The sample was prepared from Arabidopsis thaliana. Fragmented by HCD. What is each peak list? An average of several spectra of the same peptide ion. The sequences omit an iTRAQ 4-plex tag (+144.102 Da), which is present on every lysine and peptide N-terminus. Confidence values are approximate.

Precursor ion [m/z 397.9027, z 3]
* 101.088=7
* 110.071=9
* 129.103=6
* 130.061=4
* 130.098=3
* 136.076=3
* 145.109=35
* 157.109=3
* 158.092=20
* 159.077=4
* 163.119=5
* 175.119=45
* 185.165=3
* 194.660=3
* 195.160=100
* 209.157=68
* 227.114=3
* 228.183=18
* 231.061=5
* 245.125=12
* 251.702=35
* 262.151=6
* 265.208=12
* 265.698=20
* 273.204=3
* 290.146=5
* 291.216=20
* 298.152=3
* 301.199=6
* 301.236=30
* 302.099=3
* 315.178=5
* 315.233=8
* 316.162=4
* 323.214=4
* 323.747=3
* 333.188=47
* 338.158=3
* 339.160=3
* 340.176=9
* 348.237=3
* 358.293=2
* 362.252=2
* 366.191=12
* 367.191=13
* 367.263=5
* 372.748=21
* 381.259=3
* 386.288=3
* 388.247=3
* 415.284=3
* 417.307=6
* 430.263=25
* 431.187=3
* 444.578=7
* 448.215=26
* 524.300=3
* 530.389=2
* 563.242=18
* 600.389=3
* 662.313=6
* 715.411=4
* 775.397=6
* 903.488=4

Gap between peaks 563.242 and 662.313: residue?
The spacing comes out at 99.071. That corresponds to valine (V), residue mass 99.068.

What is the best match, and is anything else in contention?
KLVDDASR - 99%

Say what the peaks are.
m/z 209.157: b1^2
m/z 333.188: y3
m/z 175.119: y1
m/z 145.109: cleaved tag
m/z 448.215: y4
m/z 430.263: b5^2
m/z 372.748: b4^2
m/z 158.092: y1-NH3
m/z 265.698: b2^2
m/z 563.242: y5
m/z 245.125: y2-NH3
m/z 315.233: b3^2
m/z 662.313: y6
m/z 417.307: b1
m/z 262.151: y2
m/z 775.397: y7
m/z 315.178: y3-H2O
m/z 231.061: DD internal
m/z 159.077: AS internal
m/z 316.162: y3-NH3
m/z 431.187: y4-NH3
m/z 302.099: DDA internal
m/z 157.109: y1-H2O
m/z 530.389: b2

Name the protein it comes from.
Heat shock 70 kDa protein 7, chloroplastic (HSP70-7, Q9LTX9), residues 198 to 205; the same sequence is also encoded elsewhere (other genes: 1).

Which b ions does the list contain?
b1, b2, b3, b4 and b5.

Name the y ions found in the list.
y1, y2, y3, y4, y5, y6 and y7.

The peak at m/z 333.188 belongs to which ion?
Identity of m/z 333.188: y3 - the last 3 residues (ASR), charge 1+.